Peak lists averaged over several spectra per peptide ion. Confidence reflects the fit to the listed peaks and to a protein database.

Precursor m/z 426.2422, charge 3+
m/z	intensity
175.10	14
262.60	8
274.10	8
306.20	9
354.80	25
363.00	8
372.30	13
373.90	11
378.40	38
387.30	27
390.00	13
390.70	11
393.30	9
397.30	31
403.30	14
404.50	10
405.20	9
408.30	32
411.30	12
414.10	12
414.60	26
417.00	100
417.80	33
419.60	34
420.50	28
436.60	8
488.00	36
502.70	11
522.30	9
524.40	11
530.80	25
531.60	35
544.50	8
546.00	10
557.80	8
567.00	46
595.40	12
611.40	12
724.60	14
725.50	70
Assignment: SGASHIISHLVR
Probability correct: 0.99
PTMs: none; Elemental formula: C55H93N19O16; Intensity explained: 43%; Bond coverage: 11 of 11; Protein match: ATP-dependent helicase upf1 (upf1, Q09820); Position in protein: 72-83; Order not shown by the fragments: none
Fragment annotation:
y1	175.10
y4^2	262.60
y2	274.10
y5^2	306.20
y6^2	363.00
y10^3	378.40
y3	387.30
y11^3	397.30
y7^2	419.60
b9-H2O^2	436.60
y8^2	488.00
b10^2	502.70
y4	524.40
y9^2	531.60
y10^2	567.00
y11^2	595.40
y5	611.40
y6	724.60

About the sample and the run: The sample was taken from Schizosaccharomyces pombe. Fragmented using CID. MS2 resolution: low (0.5 m/z tolerance).